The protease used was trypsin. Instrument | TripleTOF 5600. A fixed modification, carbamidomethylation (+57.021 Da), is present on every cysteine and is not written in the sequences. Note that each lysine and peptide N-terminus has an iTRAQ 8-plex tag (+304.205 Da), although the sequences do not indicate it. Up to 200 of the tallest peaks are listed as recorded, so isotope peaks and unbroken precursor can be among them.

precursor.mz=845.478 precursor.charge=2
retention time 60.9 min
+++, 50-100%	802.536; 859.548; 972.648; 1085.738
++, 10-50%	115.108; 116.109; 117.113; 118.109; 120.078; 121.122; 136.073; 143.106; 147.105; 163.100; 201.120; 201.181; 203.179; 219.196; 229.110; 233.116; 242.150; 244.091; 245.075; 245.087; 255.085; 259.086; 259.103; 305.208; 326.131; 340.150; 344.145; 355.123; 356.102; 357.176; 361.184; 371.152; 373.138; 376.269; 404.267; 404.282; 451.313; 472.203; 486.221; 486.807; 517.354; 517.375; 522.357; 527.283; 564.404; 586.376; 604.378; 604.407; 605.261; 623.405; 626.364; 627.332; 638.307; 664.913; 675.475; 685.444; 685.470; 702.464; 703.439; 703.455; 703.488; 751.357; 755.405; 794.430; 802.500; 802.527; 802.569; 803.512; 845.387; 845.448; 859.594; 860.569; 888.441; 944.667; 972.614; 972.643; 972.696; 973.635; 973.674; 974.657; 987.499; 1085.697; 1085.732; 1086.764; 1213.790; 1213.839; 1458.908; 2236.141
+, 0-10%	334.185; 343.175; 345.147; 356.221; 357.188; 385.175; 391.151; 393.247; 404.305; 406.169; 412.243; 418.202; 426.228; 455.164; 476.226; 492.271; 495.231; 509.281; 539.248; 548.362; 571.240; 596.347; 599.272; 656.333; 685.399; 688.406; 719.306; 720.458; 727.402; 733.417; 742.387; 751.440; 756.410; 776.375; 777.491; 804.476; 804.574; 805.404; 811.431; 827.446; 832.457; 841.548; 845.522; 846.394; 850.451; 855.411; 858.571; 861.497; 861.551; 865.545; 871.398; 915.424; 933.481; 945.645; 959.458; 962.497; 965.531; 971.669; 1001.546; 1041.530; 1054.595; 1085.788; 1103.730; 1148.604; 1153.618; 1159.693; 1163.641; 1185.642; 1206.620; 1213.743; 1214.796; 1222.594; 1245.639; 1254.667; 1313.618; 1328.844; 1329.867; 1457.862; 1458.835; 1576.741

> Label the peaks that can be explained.
233.116 [y2], 888.441 [y8], 987.499 [y9], 404.282 [b1], 517.375 [b2], 604.407 [b3], 703.455 [b4], 802.536 [b5], 859.548 [b6], 972.643 [b7], 1085.732 [b8], 1213.790 [b9], 1457.862 [b11], 344.145 [y3-H2O], 871.398 [y8-NH3], 586.376 [b3-H2O], 685.444 [b4-H2O], 841.548 [b6-H2O], 675.475 [a4], 357.176 [int(LQD)], 373.138 [int(QDE)], 472.203 [int(QDEV)], 486.221 [int(LQDE)], 115.108 [tag reporter], 116.109 [tag reporter], 117.113 [tag reporter], 118.109 [tag reporter], 121.122 [tag reporter], 345.147 [y3-H2O M+1], 1214.796 [b9 M+1]

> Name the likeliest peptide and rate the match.
VLSVVGLLQDEVD
Confidence in the match: 0.99
Also possible: none